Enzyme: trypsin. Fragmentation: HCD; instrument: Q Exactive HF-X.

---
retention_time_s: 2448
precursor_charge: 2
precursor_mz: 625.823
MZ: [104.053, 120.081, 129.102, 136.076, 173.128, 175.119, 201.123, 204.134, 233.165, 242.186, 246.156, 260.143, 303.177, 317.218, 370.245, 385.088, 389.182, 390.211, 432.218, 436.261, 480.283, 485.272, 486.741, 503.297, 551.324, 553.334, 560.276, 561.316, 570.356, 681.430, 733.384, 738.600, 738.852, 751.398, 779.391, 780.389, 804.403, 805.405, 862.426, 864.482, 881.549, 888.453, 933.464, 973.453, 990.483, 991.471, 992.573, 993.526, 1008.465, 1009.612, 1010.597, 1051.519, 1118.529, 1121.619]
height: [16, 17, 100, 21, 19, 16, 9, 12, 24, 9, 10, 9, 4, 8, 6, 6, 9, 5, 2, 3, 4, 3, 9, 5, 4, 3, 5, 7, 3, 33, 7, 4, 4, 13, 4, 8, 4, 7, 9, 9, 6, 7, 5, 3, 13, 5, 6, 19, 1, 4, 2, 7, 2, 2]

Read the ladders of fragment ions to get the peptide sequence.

Neutral mass 1249.631 Da (precursor m/z 625.823, 2+).

Reading the y ions from the C-terminus, with water plus a proton (19.018) as the start:
y1 175.119: +156.101 = R
y2 303.177: +128.058 = Q
y3 390.211: +87.034 = S
y4 503.297: +113.086 = L/I
y6 733.384: +230.087 = a gap that fits E + T (order open)
y7 862.426: +129.042 = E
y8 990.483: +128.057 = Q
Remaining mass between the last y ion and MH+: 260.16 = a gap that fits F + L/I (order open)

Together the steps give [260.16 Da]QE[230.087 Da]LSQR, with each open stretch written as its mass. Each L may be isoleucine.

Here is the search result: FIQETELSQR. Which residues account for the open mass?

260.16 Da is FI, whose residues add up to 260.152.
230.087 Da is TE, whose residues add up to 230.090.
Peptide mass: 1249.630 Da (calculated).

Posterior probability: 0.99
Fragment ions: 120.08 = immonium F | 175.12 = y1+ | 233.17 = a2+ | 303.18 = y2+ | 390.21 = y3+ | 486.74 = y8-H2O++ | 503.30 = y4+ | 733.38 = y6+ | 862.43 = y7+ | 973.45 = y8-NH3+ | 990.48 = y8+
Looks chimeric with: LKQSLPPGLAVK [z=2] - 242.19 = b2+ | 317.22 = y3+ | 370.25 = b3+ | 570.36 = b5+ | 681.43 = y7+ | 881.55 = y9+